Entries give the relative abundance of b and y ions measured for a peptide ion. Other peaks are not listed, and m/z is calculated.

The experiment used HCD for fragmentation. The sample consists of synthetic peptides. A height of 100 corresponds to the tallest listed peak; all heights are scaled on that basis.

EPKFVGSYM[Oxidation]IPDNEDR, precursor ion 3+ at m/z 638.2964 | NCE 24
ion 175.1190: 2 (y1); ion 290.1459: 1 (y2); ion 373.1592: 44 (y6^2); ion 419.1885: 1 (y3); ion 429.7012: 4 (y7^2);
ion 454.7292: 1 (b8^2); ion 502.2660: 1 (b4); ion 503.2189: 2 (y8^2); ion 528.2469: 13 (b9^2); ion 533.2314: 4 (y4);
ion 584.7890: 5 (b10^2); ion 601.3344: 1 (b5); ion 633.3154: 1 (b11^2); ion 648.2584: 5 (y5); ion 658.3559: 1 (b6);
ion 745.3111: 100 (y6); ion 747.8503: 1 (b13^2); ion 843.8932: 1 (y14^2); ion 858.3952: 11 (y7); ion 892.4196: 1 (y15^2);
ion 908.4512: 3 (b8); ion 1005.4306: 2 (y8); ion 1055.4867: 7 (b9); ion 1168.5707: 5 (b10)

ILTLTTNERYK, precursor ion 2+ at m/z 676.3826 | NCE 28
ion 147.1128: 5 (y1); ion 227.1754: 46 (b2); ion 310.1761: 4 (y2); ion 328.2231: 39 (b3); ion 441.3072: 4 (b4);
ion 456.2327: 10 (y7^2); ion 466.2773: 10 (y3); ion 512.7747: 18 (y8^2); ion 542.3548: 1 (b5); ion 563.2986: 100 (y9^2);
ion 595.3198: 5 (y4); ion 603.3299: 1 (b10^2); ion 619.8406: 44 (y10^2); ion 709.3628: 15 (y5); ion 810.4105: 40 (y6);
ion 911.4581: 89 (y7); ion 1024.5422: 38 (y8); ion 1042.5891: 4 (b9); ion 1125.5898: 87 (y9); ion 1205.6525: 3 (b10);
ion 1238.6740: 6 (y10)

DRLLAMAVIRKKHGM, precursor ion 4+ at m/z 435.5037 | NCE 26
ion 150.0583: 8 (y1); ion 272.1353: 5 (b2); ion 285.1739: 3 (b5^2); ion 344.1387: 6 (y3); ion 347.2113: 3 (y9^3);
ion 385.2194: 32 (b3); ion 390.8914: 13 (y10^3); ion 414.5705: 7 (y11^3); ion 435.7469: 13 (b8^2); ion 484.7947: 25 (y8^2);
ion 498.3035: 40 (b4); ion 520.3133: 100 (y9^2); ion 569.3406: 54 (b5); ion 570.3395: 16 (b10^2); ion 585.8336: 69 (y10^2);
ion 621.3521: 41 (y11^2); ion 700.3810: 7 (b6)

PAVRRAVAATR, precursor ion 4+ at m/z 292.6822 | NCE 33
ion 169.0972: 4 (b2); ion 175.1190: 63 (y1); ion 217.8065: 3 (b6^3); ion 276.1666: 40 (y2); ion 290.6875: 9 (b5^2);
ion 326.2061: 9 (b6^2); ion 333.8772: 10 (y9^3); ion 347.2037: 49 (y3); ion 357.5562: 100 (y10^3); ion 372.7274: 9 (y7^2);
ion 375.7403: 8 (b7^2); ion 418.2408: 69 (y4); ion 517.3093: 12 (y5); ion 588.3464: 11 (y6)

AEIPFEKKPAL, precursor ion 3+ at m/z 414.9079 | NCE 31
ion 132.1019: 3 (y1); ion 201.0870: 17 (b2); ion 203.1390: 2 (y2); ion 300.1918: 12 (y3); ion 314.1711: 1 (b3);
ion 343.2158: 1 (y6^2); ion 416.7500: 9 (y7^2); ion 428.2867: 10 (y4); ion 465.2764: 100 (y8^2); ion 520.7924: 1 (b9^2);
ion 521.8184: 8 (y9^2); ion 556.3817: 8 (y5); ion 586.3397: 1 (y10^2); ion 685.4243: 14 (y6); ion 832.4927: 14 (y7);
ion 929.5455: 7 (y8)

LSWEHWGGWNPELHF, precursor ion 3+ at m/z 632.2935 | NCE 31
ion 166.0863: 7 (y1); ion 201.1234: 24 (b2); ion 303.1452: 81 (y2); ion 321.6659: 48 (y5^2); ion 378.6874: 4 (y6^2);
ion 387.2027: 1 (b3); ion 416.2292: 27 (y3); ion 516.2453: 1 (b4); ion 545.2719: 10 (y4); ion 570.2565: 3 (b9^2);
ion 621.7881: 1 (y10^2); ion 627.2780: 5 (b10^2); ion 642.3246: 100 (y5); ion 653.3042: 10 (b5); ion 675.8044: 1 (b11^2);
ion 690.3176: 23 (y11^2); ion 740.3256: 2 (b12^2); ion 754.8389: 5 (y12^2); ion 756.3675: 19 (y6); ion 839.3835: 16 (b6);
ion 847.8786: 12 (y13^2); ion 891.3946: 32 (y14^2); ion 896.4050: 7 (b7); ion 942.4468: 3 (y7); ion 953.4265: 23 (b8);
ion 999.4683: 7 (y8); ion 1056.4897: 20 (y9); ion 1139.5057: 11 (b9); ion 1242.5691: 12 (y10); ion 1253.5487: 7 (b10);
ion 1379.6279: 2 (y11); ion 1479.6440: 6 (b12)

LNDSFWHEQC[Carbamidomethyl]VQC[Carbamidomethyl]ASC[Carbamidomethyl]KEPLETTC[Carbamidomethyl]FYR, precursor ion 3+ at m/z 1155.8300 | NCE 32
ion 175.1190: 10 (y1); ion 228.1343: 7 (b2); ion 338.1823: 2 (y2); ion 343.1612: 7 (b3); ion 430.1932: 4 (b4);
ion 485.2507: 1 (y3); ion 515.2249: 2 (b8^2); ion 577.2617: 3 (b5); ion 593.7817: 5 (y9^2); ion 645.2814: 7 (y4);
ion 659.2695: 4 (b10^2); ion 722.3505: 4 (y11^2); ion 746.3290: 9 (y5); ion 763.3409: 5 (b6); ion 772.8330: 2 (b12^2);
ion 802.3658: 5 (y12^2); ion 845.8818: 2 (y13^2); ion 847.3767: 18 (y6); ion 852.8483: 6 (b13^2); ion 881.4004: 2 (y14^2);
ion 888.3669: 2 (b14^2); ion 900.3999: 11 (b7); ion 961.4157: 5 (y15^2); ion 976.4193: 12 (y7); ion 1025.4449: 3 (y16^2);
ion 1029.4425: 7 (b8); ion 1075.9457: 3 (b17^2); ion 1089.5034: 6 (y8); ion 1140.4670: 14 (b18^2); ion 1154.9945: 3 (y18^2);
ion 1157.5011: 9 (b9); ion 1186.5562: 100 (y9); ion 1219.0238: 4 (y19^2); ion 1283.5450: 5 (y20^2); ion 1315.5988: 29 (y10);
ion 1352.0746: 9 (y21^2); ion 1416.6001: 7 (b11); ion 1443.6937: 8 (y11); ion 1445.1143: 3 (y22^2); ion 1518.6484: 3 (y23^2);
ion 1544.6587: 7 (b12); ion 1603.7244: 4 (y12); ion 1690.7563: 4 (y13); ion 1761.7935: 2 (y14); ion 1775.7264: 2 (b14)

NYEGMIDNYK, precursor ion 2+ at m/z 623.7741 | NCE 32
ion 147.1128: 12 (y1); ion 278.1135: 45 (b2); ion 310.1761: 19 (y2); ion 407.1561: 24 (b3); ion 424.2191: 37 (y3);
ion 464.1776: 4 (b4); ion 539.2460: 45 (y4); ion 566.7526: 1 (y9^2); ion 652.3301: 38 (y5); ion 783.3705: 13 (y6);
ion 840.3920: 100 (y7); ion 969.4346: 78 (y8); ion 1132.4979: 4 (y9)

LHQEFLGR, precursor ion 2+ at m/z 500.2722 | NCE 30
ion 175.1190: 11 (y1); ion 232.1404: 5 (y2); ion 251.1503: 72 (b2); ion 345.2245: 3 (y3); ion 375.2007: 2 (y6^2);
ion 379.2088: 11 (b3); ion 443.7301: 100 (y7^2); ion 492.2929: 9 (y4); ion 508.2514: 2 (b4); ion 621.3355: 25 (y5);
ion 655.3198: 3 (b5); ion 749.3940: 97 (y6); ion 768.4039: 6 (b6); ion 886.4530: 4 (y7)

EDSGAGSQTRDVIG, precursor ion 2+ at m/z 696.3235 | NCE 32
ion 189.1234: 34 (y2); ion 245.0768: 21 (b2); ion 332.1089: 4 (b3); ion 389.1303: 4 (b4); ion 460.1674: 9 (b5);
ion 517.1889: 1 (b6); ion 552.7313: 15 (b11^2); ion 559.3198: 8 (y5); ion 602.2654: 5 (b12^2); ion 604.2209: 1 (b7);
ion 660.3675: 20 (y6); ion 788.4261: 17 (y7); ion 875.4581: 25 (y8); ion 932.4796: 100 (y9); ion 989.4283: 4 (b10);
ion 1003.5167: 23 (y10); ion 1060.5382: 24 (y11); ion 1104.4552: 31 (b11); ion 1147.5702: 18 (y12); ion 1203.5237: 38 (b12);
ion 1262.5972: 1 (y13)

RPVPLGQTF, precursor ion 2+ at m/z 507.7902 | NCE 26
ion 166.0863: 40 (y1); ion 225.6448: 2 (b4^2); ion 254.1611: 11 (b2); ion 267.1339: 62 (y2); ion 282.1868: 1 (b5^2);
ion 310.6976: 3 (b6^2); ion 353.2296: 52 (b3); ion 374.7269: 13 (b7^2); ion 395.1925: 2 (y3); ion 425.2507: 46 (b8^2);
ion 563.3664: 32 (b5); ion 620.3879: 19 (b6); ion 662.3508: 24 (y6); ion 748.4464: 100 (b7); ion 761.4192: 5 (y7);
ion 849.4941: 38 (b8)

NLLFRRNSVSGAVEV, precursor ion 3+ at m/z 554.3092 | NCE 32
ion 118.0863: 27 (y1); ion 228.1343: 2 (b2); ion 247.1288: 3 (y2); ion 341.2183: 1 (b3); ion 457.7696: 1 (b7^2);
ion 501.2856: 1 (b8^2); ion 594.3358: 1 (b10^2); ion 622.8466: 12 (b11^2); ion 658.3651: 76 (b12^2); ion 707.8993: 65 (b13^2);
ion 717.3966: 2 (y13^2); ion 772.4206: 100 (b14^2); ion 861.4312: 1 (y9)

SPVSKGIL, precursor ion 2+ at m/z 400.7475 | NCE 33
ion 132.1019: 41 (y1); ion 185.0921: 45 (b2); ion 245.1860: 4 (y2); ion 284.1605: 12 (b3); ion 302.2074: 1 (y3);
ion 308.7050: 1 (y6^2); ion 357.2314: 100 (y7^2); ion 371.1925: 3 (b4); ion 430.3024: 25 (y4); ion 499.2875: 2 (b5);
ion 517.3344: 69 (y5); ion 556.3090: 13 (b6); ion 616.4028: 47 (y6); ion 669.3930: 5 (b7); ion 713.4556: 6 (y7)

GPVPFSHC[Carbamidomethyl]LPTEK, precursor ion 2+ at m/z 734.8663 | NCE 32
ion 147.1128: 14 (y1); ion 155.0815: 48 (b2); ion 254.1499: 10 (b3); ion 276.1554: 10 (y2); ion 474.2558: 19 (y4);
ion 559.7686: 11 (y9^2); ion 608.2950: 100 (y10^2); ion 747.3705: 13 (y6); ion 884.4294: 11 (y7); ion 971.4615: 17 (y8);
ion 995.4767: 6 (b9); ion 1118.5299: 6 (y9); ion 1215.5826: 55 (y10)